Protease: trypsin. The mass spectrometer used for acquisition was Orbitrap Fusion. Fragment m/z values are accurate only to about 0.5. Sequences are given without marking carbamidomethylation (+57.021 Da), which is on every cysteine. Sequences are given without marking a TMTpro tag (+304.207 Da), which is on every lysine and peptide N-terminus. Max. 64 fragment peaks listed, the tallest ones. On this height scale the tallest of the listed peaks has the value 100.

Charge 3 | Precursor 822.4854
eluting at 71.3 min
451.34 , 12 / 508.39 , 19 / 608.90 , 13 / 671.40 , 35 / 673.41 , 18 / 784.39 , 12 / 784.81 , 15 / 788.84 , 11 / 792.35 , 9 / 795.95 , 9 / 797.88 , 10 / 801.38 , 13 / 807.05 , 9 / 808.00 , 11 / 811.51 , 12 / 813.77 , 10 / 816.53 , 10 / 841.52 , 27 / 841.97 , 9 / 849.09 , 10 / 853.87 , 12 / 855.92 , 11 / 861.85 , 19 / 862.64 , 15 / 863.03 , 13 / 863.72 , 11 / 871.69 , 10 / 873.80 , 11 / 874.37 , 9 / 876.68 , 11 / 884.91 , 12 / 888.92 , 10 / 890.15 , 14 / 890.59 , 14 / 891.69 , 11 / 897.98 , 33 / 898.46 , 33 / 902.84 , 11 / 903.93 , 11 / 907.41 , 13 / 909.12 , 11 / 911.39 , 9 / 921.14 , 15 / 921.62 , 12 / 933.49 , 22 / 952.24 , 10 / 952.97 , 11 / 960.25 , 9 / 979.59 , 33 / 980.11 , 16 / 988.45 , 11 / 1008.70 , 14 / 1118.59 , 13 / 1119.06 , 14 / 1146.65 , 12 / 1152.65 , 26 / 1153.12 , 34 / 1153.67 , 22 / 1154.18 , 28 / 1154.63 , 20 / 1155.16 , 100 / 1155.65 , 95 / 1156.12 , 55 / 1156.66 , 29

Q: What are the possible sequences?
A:
1. GSISIQTEEKIYGK: confident, 99%

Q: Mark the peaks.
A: 671.40 y3, 898.46 b11^2, 979.59 b12^2, 841.52 b10^2, 508.39 y2, 673.41 y12^3 or y6^2, 890.59 b6, 451.34 y1, 784.39 y4, 788.84 y8^2, 909.12 y10^2

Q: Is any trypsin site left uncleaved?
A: 1 altogether: after K10.

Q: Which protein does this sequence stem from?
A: Semenogelin-2 (SEMG2, Q95196), residues 316 to 329; number of other genes with the same peptide: 1.

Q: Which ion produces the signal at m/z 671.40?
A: m/z 671.40 is assigned as y3, that is, the last 3 residues (YGK), charge 1+.

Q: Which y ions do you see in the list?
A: y1, y2, y3, y4, y8 and y10.